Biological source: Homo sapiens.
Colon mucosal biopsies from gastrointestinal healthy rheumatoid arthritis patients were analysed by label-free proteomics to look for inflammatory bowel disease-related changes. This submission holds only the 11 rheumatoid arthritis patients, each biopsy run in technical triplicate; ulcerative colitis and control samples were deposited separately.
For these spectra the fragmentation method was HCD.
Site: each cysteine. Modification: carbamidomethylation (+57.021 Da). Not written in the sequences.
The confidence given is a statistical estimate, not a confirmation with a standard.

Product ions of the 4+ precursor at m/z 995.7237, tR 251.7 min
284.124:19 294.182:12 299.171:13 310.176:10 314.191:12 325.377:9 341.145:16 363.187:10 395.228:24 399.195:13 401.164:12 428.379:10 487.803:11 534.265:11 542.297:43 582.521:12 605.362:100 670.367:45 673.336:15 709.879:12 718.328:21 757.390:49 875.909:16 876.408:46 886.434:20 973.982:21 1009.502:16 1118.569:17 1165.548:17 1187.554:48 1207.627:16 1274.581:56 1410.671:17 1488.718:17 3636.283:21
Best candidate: LDKEALKDEYDDLSDLTAAQQETLSDWESQFTFK (90%)
Modified residues: none
Intensity explained: 50%
From protein: Membrane-associated progesterone receptor component 1 (PGRMC1, O00264)
Protein positions: 130-163
Species: Homo sapiens
Measured neutral mass: 3978.866 Da
Peak assignments:
284.124 19 n/a
294.182 12 y2
299.171 13 n/a
310.176 10 n/a
314.191 12 n/a
325.377 9 n/a
341.145 16 n/a
363.187 10 n/a
395.228 24 y3
399.195 13 n/a
401.164 12 n/a
428.379 10 n/a
487.803 11 n/a
534.265 11 n/a
542.297 43 y4
582.521 12 n/a
605.362 100 n/a
670.367 45 b6
673.336 15 n/a
709.879 12 n/a
718.328 21 b12^2+
757.390 49 y6
875.909 16 b15^2+
876.408 46 n/a
886.434 20 y7
973.982 21 b17-H2O^2+
1009.502 16 b18-H2O^2+
1118.569 17 n/a
1165.548 17 y30^3+
1187.554 48 y9
1207.627 16 n/a
1274.581 56 y10
1410.671 17 n/a
1488.718 17 y12
3636.283 21 n/a